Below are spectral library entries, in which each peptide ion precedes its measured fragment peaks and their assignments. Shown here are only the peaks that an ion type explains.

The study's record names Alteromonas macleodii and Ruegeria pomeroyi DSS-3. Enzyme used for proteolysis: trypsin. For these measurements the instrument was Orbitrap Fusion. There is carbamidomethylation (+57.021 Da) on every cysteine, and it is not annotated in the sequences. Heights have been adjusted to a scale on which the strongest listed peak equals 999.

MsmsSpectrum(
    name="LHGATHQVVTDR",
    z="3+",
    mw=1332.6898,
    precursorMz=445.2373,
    mass=[158.093, 175.120, 223.157, 251.151, 266.125, 349.163, 350.196, 367.175, 373.192, 374.168, 391.196, 407.544, 427.729, 490.265, 533.772, 542.283, 589.332, 610.817, 617.314, 700.367, 717.389],
    intensity=[132, 861, 267, 814, 135, 178, 180, 252, 205, 112, 446, 348, 186, 881, 207, 448, 999, 96, 108, 174, 575],
    ion=["y1-NH3", "y1", "a2", "b2", "int(HGA)", "int(THQ-H2O)", "y6-H2O++", "int(THQ)", "b7++", "y3-NH3", "y3", "y11+++", "y7++", "y4", "y10-NH3++", "y10++", "y5", "y11++", "b6", "y6-NH3", "y6"]
)
Estimated confidence: almost certain, 99%